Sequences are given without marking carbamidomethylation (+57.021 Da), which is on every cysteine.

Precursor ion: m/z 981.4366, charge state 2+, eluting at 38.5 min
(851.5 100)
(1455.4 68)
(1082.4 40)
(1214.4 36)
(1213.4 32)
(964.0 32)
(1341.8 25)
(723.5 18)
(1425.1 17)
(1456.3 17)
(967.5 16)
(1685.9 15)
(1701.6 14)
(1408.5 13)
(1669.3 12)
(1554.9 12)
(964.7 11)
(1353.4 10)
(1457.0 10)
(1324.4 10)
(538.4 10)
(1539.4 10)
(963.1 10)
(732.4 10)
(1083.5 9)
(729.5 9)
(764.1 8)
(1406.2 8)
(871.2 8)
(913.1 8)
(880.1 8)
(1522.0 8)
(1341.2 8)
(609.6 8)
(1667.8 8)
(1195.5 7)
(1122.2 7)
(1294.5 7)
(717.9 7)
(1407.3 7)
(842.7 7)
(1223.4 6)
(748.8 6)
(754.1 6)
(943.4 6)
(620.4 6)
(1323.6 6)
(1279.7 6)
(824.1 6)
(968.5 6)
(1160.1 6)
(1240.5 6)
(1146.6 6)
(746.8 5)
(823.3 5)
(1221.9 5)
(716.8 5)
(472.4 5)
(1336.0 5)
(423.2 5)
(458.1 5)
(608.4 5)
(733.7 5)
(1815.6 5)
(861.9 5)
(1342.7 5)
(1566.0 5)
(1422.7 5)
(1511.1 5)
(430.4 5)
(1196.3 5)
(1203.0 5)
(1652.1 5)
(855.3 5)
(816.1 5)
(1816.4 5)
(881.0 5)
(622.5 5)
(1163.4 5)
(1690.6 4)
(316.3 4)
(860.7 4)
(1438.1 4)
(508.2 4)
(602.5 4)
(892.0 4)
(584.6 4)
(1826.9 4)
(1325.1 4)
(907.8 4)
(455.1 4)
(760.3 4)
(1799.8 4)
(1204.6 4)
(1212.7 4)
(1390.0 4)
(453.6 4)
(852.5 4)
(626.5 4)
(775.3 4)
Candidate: FIFVNQMDDENADFEK, probability 0.99
PTMs: none | Elemental formula: C87H124N20O30S | Error: +3.7 ppm | Share of listed intensity explained: 44% | Bond coverage: 11 of 15 | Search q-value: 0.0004 | Source protein: Elongation factor G (fusA_1, A0A136WF04) | Protein positions: 130-145 | Order not shown by the fragments: F1-I2, D9-E10, F14-K16
Fragment annotation: 423.2 is y3; 538.4 is y4; 723.5 is y6; 732.4 is b6-NH3; 851.5 is y14(2+); 967.5 is y8; 968.5 is y8 isotope; 1082.4 is y9; 1083.5 is y9 isotope; 1195.5 is y10-H2O; 1213.4 is y10; 1323.6 is y11-H2O; 1324.4 is y11-NH3; 1341.8 is y11; 1342.7 is y11 isotope; 1353.4 is b11; 1455.4 is y12; 1456.3 is y12 isotope; 1554.9 is y13; 1701.6 is y14

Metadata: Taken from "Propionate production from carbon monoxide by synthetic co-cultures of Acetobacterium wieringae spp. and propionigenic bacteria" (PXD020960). Species listed for the study: Acetobacterium wieringae and Anaerotignum neopropionicum DSM 3847. The study asks how a synthetic co-culture of the carboxydotrophic acetogen Acetobacterium wieringae strain JM and the propionigenic Anaerotignum neopropionicum converts carbon monoxide into propionate. Co-cultures grown on CO with acetate were sampled for proteomics at the acetogenic phase (day 4) and at later propionigenic phases (days 11 and 15); gel lanes were cut into slices and measured separately. Experimental condition: strain: Acetobacterium wieringae strain JM + Anaerotignum neopropionicum DSM 3847; material: cell pellet; treatment: carbon monoxide with 20 mM acetate; medium: basal medium with 1 mM formate, 0.1 g/L yeast extract, 20 mM acetate, CO/N2/CO2 (50:30:20) headspace; time: day 15; extract: SDS lysate, in-gel trypsin digest; fraction: gel slice 1. Digest: trypsin. How were the spectra acquired? On LTQ Orbitrap, using CID. Expect fragment mass errors of up to 0.5 m/z.